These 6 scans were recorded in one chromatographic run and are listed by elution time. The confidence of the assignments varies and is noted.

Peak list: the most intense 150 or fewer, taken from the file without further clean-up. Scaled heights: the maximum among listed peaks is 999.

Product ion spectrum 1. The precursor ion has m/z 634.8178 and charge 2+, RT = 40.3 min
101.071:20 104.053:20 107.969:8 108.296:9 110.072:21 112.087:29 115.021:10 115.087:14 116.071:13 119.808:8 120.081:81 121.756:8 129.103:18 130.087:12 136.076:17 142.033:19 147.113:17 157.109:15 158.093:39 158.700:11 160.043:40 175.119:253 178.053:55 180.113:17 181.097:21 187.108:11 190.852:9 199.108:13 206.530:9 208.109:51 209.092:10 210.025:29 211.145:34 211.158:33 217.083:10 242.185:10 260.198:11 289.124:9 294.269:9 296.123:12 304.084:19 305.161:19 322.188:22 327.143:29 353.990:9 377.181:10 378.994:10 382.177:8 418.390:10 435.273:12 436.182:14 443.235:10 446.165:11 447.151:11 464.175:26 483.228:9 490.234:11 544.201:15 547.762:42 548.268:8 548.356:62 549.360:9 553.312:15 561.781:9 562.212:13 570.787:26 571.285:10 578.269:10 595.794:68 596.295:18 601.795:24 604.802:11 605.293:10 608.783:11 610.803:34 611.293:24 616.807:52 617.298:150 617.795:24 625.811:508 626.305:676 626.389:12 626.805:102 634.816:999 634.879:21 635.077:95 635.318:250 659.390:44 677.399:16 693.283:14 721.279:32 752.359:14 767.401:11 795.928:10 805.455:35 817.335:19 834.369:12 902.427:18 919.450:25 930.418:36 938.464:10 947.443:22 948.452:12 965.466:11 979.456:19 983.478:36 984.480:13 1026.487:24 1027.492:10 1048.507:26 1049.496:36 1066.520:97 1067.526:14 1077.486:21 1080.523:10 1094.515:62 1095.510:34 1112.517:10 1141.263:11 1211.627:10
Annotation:
175.119	y1 +R
322.188	y2 +F
435.273	y3 +L
548.356	y4 +L
677.399	y5 +E
805.455	y6 +Q
570.787	y9 2+ +PSE(na)
464.175	b4
721.279	b6 +QE
834.369	b7 +L
947.443	b8 +L
1094.515	b9 +F
157.109	y1-H2O
158.093	y1-NH3
305.161	y2-NH3
659.390	y5-H2O
938.464	y7-H2O
1026.487	y8-NH3
561.781	y9-H2O 2+
208.109	b2-H2O
209.092	b2-NH3
296.123	b3-NH3
446.165	b4-H2O
447.151	b4-NH3
817.335	b7-NH3
930.418	b8-NH3
1077.486	b9-NH3
101.071	a1
436.182	a4
693.283	a6
919.450	a8
1066.520	a9
625.811	prec-H2O 2+
626.305	prec-NH3 2+
634.816	prec 2+
112.087	immonium R-NH3
120.081	immonium F
549.360	y4 isotope
571.285	y9 2+ isotope
626.805	prec-NH3 2+ isotope
635.318	prec 2+ isotope
948.452	b8 isotope
1027.492	y8-NH3 isotope
1067.526	a9 isotope
1095.510	b9 isotope
Best match: QPSEQELLFR, carrying a sodium ion in place of a proton (+21.982 Da) at an undetermined site
ID confidence: 90%
Source protein: Histone deacetylase 4 (HDAC4, P56524); Observed mass: 1267.621 Da

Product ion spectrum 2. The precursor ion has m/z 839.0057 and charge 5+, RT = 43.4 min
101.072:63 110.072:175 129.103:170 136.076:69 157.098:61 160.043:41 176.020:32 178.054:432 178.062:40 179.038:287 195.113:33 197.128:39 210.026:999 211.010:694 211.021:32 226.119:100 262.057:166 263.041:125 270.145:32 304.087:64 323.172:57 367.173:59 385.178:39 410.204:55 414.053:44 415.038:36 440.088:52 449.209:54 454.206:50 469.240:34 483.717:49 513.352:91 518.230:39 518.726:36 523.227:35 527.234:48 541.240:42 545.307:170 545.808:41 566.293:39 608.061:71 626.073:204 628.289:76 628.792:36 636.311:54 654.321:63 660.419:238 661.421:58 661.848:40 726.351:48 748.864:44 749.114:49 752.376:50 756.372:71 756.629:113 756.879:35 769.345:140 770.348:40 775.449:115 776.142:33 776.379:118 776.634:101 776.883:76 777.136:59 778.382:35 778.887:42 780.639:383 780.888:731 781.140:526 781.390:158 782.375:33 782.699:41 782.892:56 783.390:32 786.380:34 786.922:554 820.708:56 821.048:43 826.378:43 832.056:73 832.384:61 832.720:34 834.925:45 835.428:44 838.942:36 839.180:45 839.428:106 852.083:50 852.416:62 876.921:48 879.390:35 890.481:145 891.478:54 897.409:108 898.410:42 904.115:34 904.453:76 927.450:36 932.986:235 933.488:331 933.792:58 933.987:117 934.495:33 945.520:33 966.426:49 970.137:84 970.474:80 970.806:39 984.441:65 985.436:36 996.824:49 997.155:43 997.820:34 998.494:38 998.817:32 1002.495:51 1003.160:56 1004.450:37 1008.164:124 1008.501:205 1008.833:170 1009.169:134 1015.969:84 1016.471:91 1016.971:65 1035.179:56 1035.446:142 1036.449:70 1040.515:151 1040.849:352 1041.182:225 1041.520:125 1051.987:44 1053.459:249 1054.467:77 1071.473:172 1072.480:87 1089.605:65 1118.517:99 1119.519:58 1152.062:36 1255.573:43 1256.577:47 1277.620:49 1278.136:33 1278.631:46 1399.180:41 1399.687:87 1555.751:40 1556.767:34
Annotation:
513.352	y4
660.419	y5 +F
775.449	y6 +D
890.481	y7 +D
1089.605	y9 +AK
545.307	y9 2+
1555.751	y13
778.382	y13 2+
834.925	y14 2+ +L
932.986	y16 2+ +PV
1277.620	y22 2+
852.083	y22 3+
904.115	y24 3+ +GV
1399.180	y25 2+ +S
1008.164	y27 3+ +PQ
1040.515	y28 3+ +P
367.173	b3 +TQH
454.206	b4 +S
541.240	b5 +S
654.321	b6 +L
769.345	b7 +D
385.178	b7 2+
897.409	b8 +Q
449.209	b8 2+
984.441	b9 +S
1071.473	b10 +S
129.103	y1-H2O
523.227	b5-H2O
636.311	b6-H2O
879.390	b8-H2O
966.426	b9-H2O
483.717	b9-H2O 2+
1053.459	b10-H2O
527.234	b10-H2O 2+
323.172	int(PPQ)
410.204	int(SPPQ)
469.240	int(PQSGV)
566.293	int(PPQSGV)
101.072	immonium Q
110.072	immonium H
136.076	immonium Y
545.808	y9 2+ isotope
661.421	y5 isotope
770.348	b7 isotope
778.887	y13 2+ isotope
835.428	y14 2+ isotope
852.416	y22 3+ isotope
891.478	y7 isotope
898.410	b8 isotope
904.453	y24 3+ isotope
933.488	y16 2+ isotope
933.987	y16 2+ 2nd isotope
934.495	y16 2+ 3rd isotope
1008.501	y27 3+ isotope
1008.833	y27 3+ 2nd isotope
1009.169	y27 3+ 3rd isotope
1040.849	y28 3+ isotope
1041.182	y28 3+ 2nd isotope
1041.520	y28 3+ 3rd isotope
1054.467	b10-H2O isotope
1072.480	b10 isotope
1399.687	y25 2+ isotope
1556.767	y13 isotope
Best match: TQHSSLDQSSPPQSGVSTSYNHPVLGMYDAKDDFPLRK as its M+1 isotope
ID confidence: 95%
Backbone bonds with an ion: 20 of 37; Source protein: Histone deacetylase 4 (HDAC4, P56524); Observed mass: 4189.992 Da (M+1 peak)

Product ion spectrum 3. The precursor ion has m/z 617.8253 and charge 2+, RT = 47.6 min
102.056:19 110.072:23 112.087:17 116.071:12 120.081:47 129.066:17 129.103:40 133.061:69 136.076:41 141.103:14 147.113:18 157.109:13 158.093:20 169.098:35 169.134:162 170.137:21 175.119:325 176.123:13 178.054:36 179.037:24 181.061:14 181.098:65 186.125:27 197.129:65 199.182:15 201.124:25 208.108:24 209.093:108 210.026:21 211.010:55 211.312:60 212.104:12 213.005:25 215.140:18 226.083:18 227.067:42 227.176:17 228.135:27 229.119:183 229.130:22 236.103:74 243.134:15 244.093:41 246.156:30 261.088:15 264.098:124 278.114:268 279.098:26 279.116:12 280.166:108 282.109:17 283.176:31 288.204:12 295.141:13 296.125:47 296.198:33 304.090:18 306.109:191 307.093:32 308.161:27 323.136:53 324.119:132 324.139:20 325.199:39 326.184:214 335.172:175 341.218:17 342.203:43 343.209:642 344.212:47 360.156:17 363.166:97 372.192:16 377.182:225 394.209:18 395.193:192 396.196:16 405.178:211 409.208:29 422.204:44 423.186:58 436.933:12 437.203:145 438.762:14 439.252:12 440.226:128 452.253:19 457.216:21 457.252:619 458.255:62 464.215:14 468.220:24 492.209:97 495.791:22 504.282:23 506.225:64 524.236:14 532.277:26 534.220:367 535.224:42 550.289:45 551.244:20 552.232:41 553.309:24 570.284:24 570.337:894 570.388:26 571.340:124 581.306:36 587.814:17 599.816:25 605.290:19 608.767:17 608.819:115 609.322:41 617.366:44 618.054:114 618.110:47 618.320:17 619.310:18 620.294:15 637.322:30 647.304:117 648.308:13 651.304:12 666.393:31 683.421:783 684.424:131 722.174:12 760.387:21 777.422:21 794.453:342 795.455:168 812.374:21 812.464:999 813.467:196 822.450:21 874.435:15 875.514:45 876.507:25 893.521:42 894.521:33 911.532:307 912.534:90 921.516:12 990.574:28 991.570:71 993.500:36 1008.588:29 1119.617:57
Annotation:
175.119	y1 +R
246.156	y2 +A
343.209	y3 +P
457.252	y4 +N
570.337	y5 +L
683.421	y6 +L
812.464	y7 +E
911.532	y8 +V
1008.588	y9 +P
1119.617	y10 +Q(-nh3)
227.067	b2 +DQ(-nh3)
324.119	b3 +P
423.186	b4 +V
552.232	b5 +E
157.109	y1-H2O
158.093	y1-NH3
229.130	y2-NH3
325.199	y3-H2O
326.184	y3-NH3
440.226	y4-NH3
553.309	y5-NH3
666.393	y6-NH3
794.453	y7-H2O
893.521	y8-H2O
990.574	y9-H2O
495.791	y9-H2O 2+
306.109	b3-H2O
307.093	b3-NH3
405.178	b4-H2O
534.220	b5-H2O
647.304	b6-H2O
760.387	b7-H2O
874.435	b8-H2O
296.125	a3
395.193	a4
524.236	a5
608.819	prec-H2O 2+
141.103	int(PA-CO)
169.098	int(PA)
169.134	int(PV-CO)
181.098	int(Q(-nh3)P-CO)
197.129	int(PV)
199.182	int(LL-CO)
201.124	int(VE-CO)
209.093	int(Q(-nh3)P)
212.104	int(NP)
215.140	int(EL-CO)
227.176	int(LL)
228.135	int(LN)
229.119	int(VE)
243.134	int(EL)
308.161	int(Q(-nh3)PV)
341.218	int(LLN)
342.203	int(VEL)
437.203	int(Q(-nh3)PVE)
102.056	immonium E
112.087	immonium R-NH3
170.137	int(PV-CO) isotope
176.123	y1 isotope
344.212	y3 isotope
396.196	a4 isotope
458.255	y4 isotope
535.224	b5-H2O isotope
571.340	y5 isotope
609.322	prec-H2O 2+ isotope
648.308	b6-H2O isotope
684.424	y6 isotope
795.455	y7-H2O isotope
813.467	y7 isotope
894.521	y8-H2O isotope
912.534	y8 isotope
Best match: DQ(-nh3)PVELLNPAR
ID confidence: 65%
Competing matches: anything else - 35%
Observed mass: 1233.636 Da

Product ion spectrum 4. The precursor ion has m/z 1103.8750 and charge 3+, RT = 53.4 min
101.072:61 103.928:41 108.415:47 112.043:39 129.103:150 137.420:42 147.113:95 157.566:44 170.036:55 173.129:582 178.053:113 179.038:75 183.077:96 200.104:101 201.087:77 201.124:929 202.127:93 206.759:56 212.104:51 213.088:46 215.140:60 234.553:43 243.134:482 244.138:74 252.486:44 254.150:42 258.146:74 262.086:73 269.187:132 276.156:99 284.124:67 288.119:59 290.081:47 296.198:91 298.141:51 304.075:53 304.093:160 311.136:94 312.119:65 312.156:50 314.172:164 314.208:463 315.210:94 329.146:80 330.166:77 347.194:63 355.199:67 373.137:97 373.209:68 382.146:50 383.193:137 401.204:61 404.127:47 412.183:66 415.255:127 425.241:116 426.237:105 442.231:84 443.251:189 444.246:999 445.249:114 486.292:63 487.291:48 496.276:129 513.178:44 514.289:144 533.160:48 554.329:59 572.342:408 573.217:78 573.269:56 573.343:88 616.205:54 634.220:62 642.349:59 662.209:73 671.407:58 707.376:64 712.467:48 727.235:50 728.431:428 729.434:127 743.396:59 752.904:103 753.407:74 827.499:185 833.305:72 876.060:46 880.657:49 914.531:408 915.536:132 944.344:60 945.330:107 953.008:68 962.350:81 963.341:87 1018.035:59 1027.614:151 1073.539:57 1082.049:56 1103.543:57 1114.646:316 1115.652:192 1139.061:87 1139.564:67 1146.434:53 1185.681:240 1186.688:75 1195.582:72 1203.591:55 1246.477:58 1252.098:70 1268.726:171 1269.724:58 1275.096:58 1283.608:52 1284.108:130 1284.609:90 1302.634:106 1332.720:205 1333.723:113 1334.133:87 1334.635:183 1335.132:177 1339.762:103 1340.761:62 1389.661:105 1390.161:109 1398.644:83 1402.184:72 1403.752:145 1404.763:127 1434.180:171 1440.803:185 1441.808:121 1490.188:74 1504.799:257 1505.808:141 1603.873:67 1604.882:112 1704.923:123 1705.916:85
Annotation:
147.113	y1 +K
276.156	y2 +E
347.194	y3 +A
444.246	y4 +P
572.342	y5 +K
671.407	y6 +V
728.431	y7 +G
827.499	y8 +V
914.531	y9 +S
1027.614	y10 +L
1114.646	y11 +S
1185.681	y12 +A
1332.720	y13 +M(ox)
1403.752	y14 +A
1504.799	y15 +T
752.904	y15 2+
1603.873	y16 +V
1704.923	y17 +T
953.008	y19 2+ +AE
1082.049	y21 2+ +EE
1139.061	y22 2+ +N
1203.591	y23 2+ +E
1283.608	y24 2+ +C(cam)
1334.133	y25 2+ +T
201.124	b2 +SL
314.208	b3 +I
443.251	b4 +E
514.289	b5 +A
642.349	b6 +Q
743.396	b7 +T
129.103	y1-H2O
258.146	y2-H2O
330.166	y3-NH3
426.237	y4-H2O
554.329	y5-H2O
1268.726	y13-CH4SO
1339.762	y14-CH4SO
1440.803	y15-CH4SO
1073.539	y21-NH3 2+
1275.096	y24-NH3 2+
296.198	b3-H2O
425.241	b4-H2O
496.276	b5-H2O
173.129	a2
415.255	a4
486.292	a5
183.077	int(EA-H2O)
200.104	int(AQ)
201.087	int(EA)
215.140	int(IE-CO)
243.134	int(IE)
262.086	int(TC(cam))
290.081	int(C(cam)E)
298.141	int(PAE)
311.136	int(EAQ-H2O)
314.172	int(IEA)
329.146	int(EAQ)
373.137	int(ENE)
373.209	int(TVTA)
401.204	int(AETV)
404.127	int(C(cam)EN)
442.231	int(IEAQ)
101.072	immonium Q
202.127	b2 isotope
244.138	int(IE) isotope
315.210	b3 isotope
445.249	y4 isotope
573.343	y5 isotope
729.434	y7 isotope
753.407	y15 2+ isotope
915.536	y9 isotope
1115.652	y11 isotope
1139.564	y22 2+ isotope
1186.688	y12 isotope
1269.724	y13-CH4SO isotope
1284.108	y24 2+ isotope
1284.609	y24 2+ 2nd isotope
1333.723	y13 isotope
1334.635	y25 2+ isotope
1335.132	y25 2+ 2nd isotope
1340.761	y14-CH4SO isotope
1404.763	y14 isotope
1441.808	y15-CH4SO isotope
1505.808	y15 isotope
1604.882	y16 isotope
1705.916	y17 isotope
Best match: SLIEAQTC(cam)ENEEAETVTAM(ox)ASLSVGVKPAEK as its M+1 isotope
ID confidence: 98%
Backbone bonds with an ion: 27 of 30; Source protein: Histone deacetylase 4 (HDAC4, P56524); Observed mass: 3308.603 Da (M+1 peak)

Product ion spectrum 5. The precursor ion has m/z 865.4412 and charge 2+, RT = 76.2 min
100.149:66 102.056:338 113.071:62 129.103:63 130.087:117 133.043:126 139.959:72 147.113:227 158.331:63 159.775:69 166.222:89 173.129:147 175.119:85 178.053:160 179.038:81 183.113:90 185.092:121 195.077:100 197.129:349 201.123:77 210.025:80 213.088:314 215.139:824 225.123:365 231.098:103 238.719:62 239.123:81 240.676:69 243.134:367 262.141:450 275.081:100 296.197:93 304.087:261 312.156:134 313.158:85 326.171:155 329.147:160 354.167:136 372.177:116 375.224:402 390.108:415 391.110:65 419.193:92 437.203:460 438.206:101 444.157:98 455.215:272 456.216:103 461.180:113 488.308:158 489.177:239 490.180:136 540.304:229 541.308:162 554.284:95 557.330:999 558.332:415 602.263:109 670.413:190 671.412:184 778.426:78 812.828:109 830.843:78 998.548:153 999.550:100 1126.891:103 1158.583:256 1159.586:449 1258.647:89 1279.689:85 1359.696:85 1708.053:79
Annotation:
147.113	y1 +K
262.141	y2 +D
375.224	y3 +L
488.308	y4 +L
557.330	y5 +S(-h2o)
670.413	y6 +L
998.548	y9 +NDV
1158.583	y10 +C(cam)
243.134	b2 +EL
372.177	b3 +E
129.103	y1-H2O
130.087	y1-NH3
540.304	y5-NH3
225.123	b2-H2O
354.167	b3-H2O
455.215	b4-H2O
554.284	b5-H2O
102.056	a1
215.139	a2
173.129	int(TV-CO)
183.113	int(LS(-h2o))
201.123	int(TV)
213.088	int(ET-H2O)
231.098	int(ET)
275.081	int(C(cam)N)
296.197	int(LS(-h2o)L)
329.147	int(NDV)
390.108	int(C(cam)ND)
489.177	int(VC(cam)ND)
133.043	immonium C(cam)
391.110	int(C(cam)ND) isotope
456.216	b4-H2O isotope
490.180	int(VC(cam)ND) isotope
541.308	y5-NH3 isotope
558.332	y5 isotope
999.550	y9 isotope
Best match: ELETVC(cam)NDVLS(-h2o)LLDK
ID confidence: 90%
Backbone bonds with an ion: 10 of 14; Source protein: 14-3-3 protein eta (YWHAH, Q04917); Observed mass: 1728.868 Da

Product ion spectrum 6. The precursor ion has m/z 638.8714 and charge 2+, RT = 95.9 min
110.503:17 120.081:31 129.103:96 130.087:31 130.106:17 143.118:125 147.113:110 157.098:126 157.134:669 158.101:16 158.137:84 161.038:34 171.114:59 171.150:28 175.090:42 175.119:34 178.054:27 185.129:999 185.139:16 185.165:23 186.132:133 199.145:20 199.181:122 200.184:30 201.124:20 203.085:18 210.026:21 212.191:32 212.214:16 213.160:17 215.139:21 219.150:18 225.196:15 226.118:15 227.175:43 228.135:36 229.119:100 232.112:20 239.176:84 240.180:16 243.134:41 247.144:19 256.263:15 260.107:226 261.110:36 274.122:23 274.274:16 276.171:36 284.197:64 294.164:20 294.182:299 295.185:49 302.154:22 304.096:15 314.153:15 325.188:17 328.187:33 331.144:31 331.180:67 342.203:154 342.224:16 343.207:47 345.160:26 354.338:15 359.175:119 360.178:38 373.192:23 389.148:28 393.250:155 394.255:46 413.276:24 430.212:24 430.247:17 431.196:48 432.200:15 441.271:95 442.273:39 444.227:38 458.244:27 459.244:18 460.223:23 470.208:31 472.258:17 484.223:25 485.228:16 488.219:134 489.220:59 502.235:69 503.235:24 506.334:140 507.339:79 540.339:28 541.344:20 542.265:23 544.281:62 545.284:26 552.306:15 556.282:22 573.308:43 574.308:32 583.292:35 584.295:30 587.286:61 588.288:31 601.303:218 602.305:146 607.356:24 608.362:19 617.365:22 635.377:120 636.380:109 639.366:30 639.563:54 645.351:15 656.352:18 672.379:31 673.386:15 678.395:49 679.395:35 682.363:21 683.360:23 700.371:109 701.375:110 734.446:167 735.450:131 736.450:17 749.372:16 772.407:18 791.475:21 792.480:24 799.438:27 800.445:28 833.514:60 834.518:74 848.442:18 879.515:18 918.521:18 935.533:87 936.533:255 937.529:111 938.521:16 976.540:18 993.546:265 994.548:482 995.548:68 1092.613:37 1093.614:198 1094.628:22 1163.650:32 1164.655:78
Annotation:
147.113	y1 +K
294.182	y2 +F
393.250	y3 +V
506.334	y4 +L
635.377	y5 +E
734.446	y6 +V
833.514	y7 +V
993.546	y9 +GC
1092.613	y10 +V
1163.650	y11 +A
185.129	b2 +LA
284.197	b3 +V
444.227	b5 +GC
129.103	y1-H2O
130.087	y1-NH3
276.171	y2-H2O
617.365	y5-H2O
918.521	y8-H2O
157.134	a2
143.118	int(AV-CO)
157.098	int(VG)
161.038	int(GC)
171.114	int(AV)
171.150	int(VV-CO)
175.090	int(CV-CO)
185.165	int(LV-CO)
199.145	int(VV)
201.124	int(VE-CO)
203.085	int(CV)
213.160	int(LV)
215.139	int(EL-CO)
219.150	int(VF-CO)
228.135	int(AVG)
229.119	int(VE)
243.134	int(EL)
247.144	int(VF)
260.107	int(VGC)
302.154	int(CVV)
328.187	int(VVE)
331.144	int(AVGC)
342.203	int(VEL)
359.175	int(VGCV)
431.196	int(CVVE)
441.271	int(VVEL)
120.081	immonium F
130.106	y1-H2O isotope
158.101	int(VG) isotope
158.137	a2 isotope
186.132	b2 isotope
261.110	int(VGC) isotope
295.185	y2 isotope
343.207	int(VEL) isotope
360.178	int(VGCV) isotope
394.255	y3 isotope
432.200	int(CVVE) isotope
442.273	int(VVEL) isotope
507.339	y4 isotope
735.450	y6 isotope
736.450	y6 2nd isotope
Best match: LAVGCVVELVFK
ID confidence: 99%
Backbone bonds with an ion: 10 of 11; Source protein: Histone deacetylase 4 (HDAC4, P56524); Observed mass: 1275.728 Da

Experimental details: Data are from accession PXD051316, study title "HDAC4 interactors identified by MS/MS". The analysed material came from Homo sapiens. The digesting enzyme was trypsin. MS2 fragmentation method: HCD.